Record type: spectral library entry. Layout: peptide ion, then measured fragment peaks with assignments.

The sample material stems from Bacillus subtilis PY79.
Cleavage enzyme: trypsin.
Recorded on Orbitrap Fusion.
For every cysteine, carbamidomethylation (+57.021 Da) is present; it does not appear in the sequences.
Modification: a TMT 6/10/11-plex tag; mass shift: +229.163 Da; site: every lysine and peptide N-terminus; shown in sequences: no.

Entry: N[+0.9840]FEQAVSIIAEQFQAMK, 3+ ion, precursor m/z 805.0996
101.0711	5	Q immonium
120.0809	21	F immonium
123.0418	8	?
123.0807	6	?
136.0760	25	?
178.2330	25	?
181.0840	11	?
183.1498	8	?
195.0996	7	?
197.0789	6	?
211.0951	5	?
223.0943	5	?
230.1708	33	intact tag
231.1136	4	?
239.1266	4	?
248.1815	28	?
253.1410	7	?
255.1216	7	?
259.2653	100	?
269.1367	7	?
281.1132	4	?
283.1170	4	?
292.1299	7	?
297.1684	6	?
319.6734	4	?
345.1974	7	b1
375.1878	8	?
376.2770	42	y1
406.4819	4	?
410.2044	5	?
426.2688	4	?
446.9472	5	?
473.3301	7	?
483.2599	4	?
494.7523	11	?
498.3052	4	?
499.2550	6	?
503.7590	6	?
507.3189	25	y2
527.2492	5	?
539.3362	5	?
546.3177	4	?
578.3550	27	y3
621.3092	6	b3
640.3315	6	?
689.3843	7	y4-NH3
692.3737	7	?
706.4147	12	y4
709.3491	5	?
727.3670	7	?
749.3691	13	b4
810.4017	15	?
820.4073	60	b5
828.4156	29	?
853.4806	8	y5
919.4702	11	b6
988.4960	40	b7-H2O
1006.5049	30	b7
1010.5591	11	?
1038.5530	21	?
1119.5927	17	b8
1202.6282	8	?
1294.7173	6	y9
1562.6871	7	?
Estimated confidence: firm, 99%

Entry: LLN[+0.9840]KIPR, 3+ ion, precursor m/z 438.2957
110.0716	10	?
115.0870	2	?
120.0812	8	?
136.0761	2	?
150.1132	3	?
158.0929	3	y1-NH3
175.1195	8	y1
176.1602	4	?
188.1602	4	?
230.1709	40	intact tag
231.1138	2	?
247.1976	2	?
248.1816	20	?
255.1461	6	y2-NH3
259.2634	100	?
272.1728	4	y2
273.2135	2	?
301.2084	8	?
313.2451	1	?
315.2607	5	a1
317.2592	1	?
330.2721	1	?
339.2360	2	?
343.2558	8	b1
351.7469	1	?
367.2305	4	?
376.2771	13	?
410.2730	4	?
443.3557	2	?
456.3399	4	b2
471.3517	4	?
474.3510	3	?
489.3622	2	?
506.3195	2	?
515.3521	2	?
536.3088	5	?
539.3156	2	?
542.3619	2	?
562.3583	2	?
567.3642	2	?
571.3676	15	b3
577.3578	3	?
584.3857	7	?
586.3824	2	internal-LN[+0.9840]K
664.3898	1	?
699.4130	3	?
717.4399	4	?
742.5157	25	y4
768.4952	3	?
770.4935	3	?
840.5164	4	y5-NH3
857.5422	12	y5
900.6301	2	a4
928.6262	26	b4
970.6275	5	y6
980.6004	2	?
996.6235	5	?
998.6188	7	?
1001.6078	2	?
1013.7160	9	a5
1041.7092	4	b5
1137.7239	6	?
1154.7446	22	?
1312.8660	37	?
Estimated confidence: firm, 99%